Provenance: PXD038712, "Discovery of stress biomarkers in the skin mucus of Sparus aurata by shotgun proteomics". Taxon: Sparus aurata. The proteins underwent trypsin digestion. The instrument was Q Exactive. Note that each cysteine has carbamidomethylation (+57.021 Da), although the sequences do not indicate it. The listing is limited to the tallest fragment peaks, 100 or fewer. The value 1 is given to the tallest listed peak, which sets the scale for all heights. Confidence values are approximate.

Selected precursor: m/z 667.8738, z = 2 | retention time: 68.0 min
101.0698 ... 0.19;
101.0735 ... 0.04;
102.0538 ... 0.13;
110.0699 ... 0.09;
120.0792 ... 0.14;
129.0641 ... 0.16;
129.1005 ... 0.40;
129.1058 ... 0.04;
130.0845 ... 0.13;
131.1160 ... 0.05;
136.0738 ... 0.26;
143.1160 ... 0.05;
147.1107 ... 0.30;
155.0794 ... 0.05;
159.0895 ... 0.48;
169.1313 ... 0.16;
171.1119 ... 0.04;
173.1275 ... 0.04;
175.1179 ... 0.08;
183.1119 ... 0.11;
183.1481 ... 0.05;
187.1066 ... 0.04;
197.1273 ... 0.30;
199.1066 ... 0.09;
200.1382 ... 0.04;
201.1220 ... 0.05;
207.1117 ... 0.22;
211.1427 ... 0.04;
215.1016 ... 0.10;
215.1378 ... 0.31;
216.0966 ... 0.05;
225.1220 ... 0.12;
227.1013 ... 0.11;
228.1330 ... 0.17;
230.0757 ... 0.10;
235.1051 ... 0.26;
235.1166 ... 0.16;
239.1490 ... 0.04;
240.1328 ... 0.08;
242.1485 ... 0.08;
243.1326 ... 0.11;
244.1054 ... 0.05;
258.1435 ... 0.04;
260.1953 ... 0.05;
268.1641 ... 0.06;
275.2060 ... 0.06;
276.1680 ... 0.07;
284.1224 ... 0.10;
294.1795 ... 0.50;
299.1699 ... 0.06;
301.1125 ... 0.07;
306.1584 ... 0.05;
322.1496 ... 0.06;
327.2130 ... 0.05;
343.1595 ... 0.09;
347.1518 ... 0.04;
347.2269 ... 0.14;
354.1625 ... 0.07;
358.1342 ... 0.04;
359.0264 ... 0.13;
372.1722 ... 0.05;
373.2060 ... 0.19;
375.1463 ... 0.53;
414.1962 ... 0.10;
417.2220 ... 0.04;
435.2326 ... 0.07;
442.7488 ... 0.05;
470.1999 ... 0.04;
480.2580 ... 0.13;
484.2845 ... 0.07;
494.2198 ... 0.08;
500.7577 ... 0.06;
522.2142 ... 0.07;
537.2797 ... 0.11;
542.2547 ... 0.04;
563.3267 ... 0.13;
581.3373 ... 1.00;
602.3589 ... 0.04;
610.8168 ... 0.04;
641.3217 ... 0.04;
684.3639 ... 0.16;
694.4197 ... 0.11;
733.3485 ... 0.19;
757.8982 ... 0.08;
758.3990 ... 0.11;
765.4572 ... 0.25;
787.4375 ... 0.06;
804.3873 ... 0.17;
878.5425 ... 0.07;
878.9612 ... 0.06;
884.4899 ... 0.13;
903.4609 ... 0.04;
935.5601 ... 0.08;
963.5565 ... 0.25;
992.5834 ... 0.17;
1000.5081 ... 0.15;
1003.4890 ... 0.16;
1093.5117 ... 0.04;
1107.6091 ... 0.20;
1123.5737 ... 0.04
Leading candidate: GAVDGGLAIPHSLK (99%)
Molecular formula: C59H99N17O18
Theoretical neutral mass: 1333.7354 Da
Error: -1.8 ppm
Matched intensity: 34%
From protein: Large ribosomal subunit protein uL18 (RPL5, A0A671XQT6)
Species: Sparus aurata
Peak identities: y1 147.1107, y2 260.1953, y3 347.2269, y4 484.2845, y5 581.3373, y6 694.4197, y7 765.4572, y8 878.5425, y9 935.5601, y10 992.5834, y11 1107.6091, b2 129.0641, b3 228.1330, b4 343.1595, b8 641.3217, y1-H2O 129.1005, y1-NH3 130.0845, y5-H2O 563.3267, a2 101.0698, a3 200.1382, internal-DGG 230.0757, internal-GLA 242.1485, internal-GGLA 299.1699, internal-PHS 322.1496, internal-IPHS 435.2326, immonium H 110.0699